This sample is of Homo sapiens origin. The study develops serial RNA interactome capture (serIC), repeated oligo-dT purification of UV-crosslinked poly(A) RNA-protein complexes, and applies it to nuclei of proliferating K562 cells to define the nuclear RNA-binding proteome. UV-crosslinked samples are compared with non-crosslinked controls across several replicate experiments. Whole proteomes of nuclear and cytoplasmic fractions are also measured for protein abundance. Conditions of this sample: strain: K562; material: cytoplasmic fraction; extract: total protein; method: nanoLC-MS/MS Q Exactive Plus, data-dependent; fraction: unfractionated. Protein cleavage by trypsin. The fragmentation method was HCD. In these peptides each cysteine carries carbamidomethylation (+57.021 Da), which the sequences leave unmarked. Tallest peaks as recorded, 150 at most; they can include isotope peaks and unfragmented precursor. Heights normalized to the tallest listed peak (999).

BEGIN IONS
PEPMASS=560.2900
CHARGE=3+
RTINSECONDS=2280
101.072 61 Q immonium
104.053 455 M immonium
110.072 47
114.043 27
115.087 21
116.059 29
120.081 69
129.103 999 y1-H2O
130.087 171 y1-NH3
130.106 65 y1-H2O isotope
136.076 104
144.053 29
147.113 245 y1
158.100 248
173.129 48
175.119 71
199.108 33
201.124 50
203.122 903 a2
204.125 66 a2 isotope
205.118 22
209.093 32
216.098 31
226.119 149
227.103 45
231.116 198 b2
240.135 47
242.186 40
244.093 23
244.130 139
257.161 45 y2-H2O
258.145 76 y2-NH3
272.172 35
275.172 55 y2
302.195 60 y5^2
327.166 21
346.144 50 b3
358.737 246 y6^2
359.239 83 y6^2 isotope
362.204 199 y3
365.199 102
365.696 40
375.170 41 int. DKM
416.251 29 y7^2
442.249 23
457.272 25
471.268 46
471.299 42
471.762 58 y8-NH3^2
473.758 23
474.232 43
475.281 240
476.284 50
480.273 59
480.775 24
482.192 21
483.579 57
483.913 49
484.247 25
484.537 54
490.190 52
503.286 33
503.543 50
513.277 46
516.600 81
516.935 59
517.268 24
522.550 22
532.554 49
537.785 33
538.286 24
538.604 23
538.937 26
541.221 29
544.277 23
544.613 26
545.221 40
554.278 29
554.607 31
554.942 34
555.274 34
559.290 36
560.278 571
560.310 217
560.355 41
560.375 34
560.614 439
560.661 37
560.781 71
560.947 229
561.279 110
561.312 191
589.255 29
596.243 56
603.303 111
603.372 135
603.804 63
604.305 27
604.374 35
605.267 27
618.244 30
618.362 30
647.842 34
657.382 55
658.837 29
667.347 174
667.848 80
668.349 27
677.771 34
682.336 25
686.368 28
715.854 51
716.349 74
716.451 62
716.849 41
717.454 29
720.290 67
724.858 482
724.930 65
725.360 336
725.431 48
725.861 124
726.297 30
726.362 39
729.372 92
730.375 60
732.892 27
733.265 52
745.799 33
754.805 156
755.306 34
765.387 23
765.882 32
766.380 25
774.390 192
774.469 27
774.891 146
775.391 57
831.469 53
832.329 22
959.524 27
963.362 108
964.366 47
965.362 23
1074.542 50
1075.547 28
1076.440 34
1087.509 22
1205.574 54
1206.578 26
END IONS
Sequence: MVDKMDQDLKISQK - 99%
Bonds covered: 8 of 13; From protein: Synaptosomal-associated protein 29 (SNAP29, O95721); Taxon: Homo sapiens; Precursor neutral mass: 1677.848 Da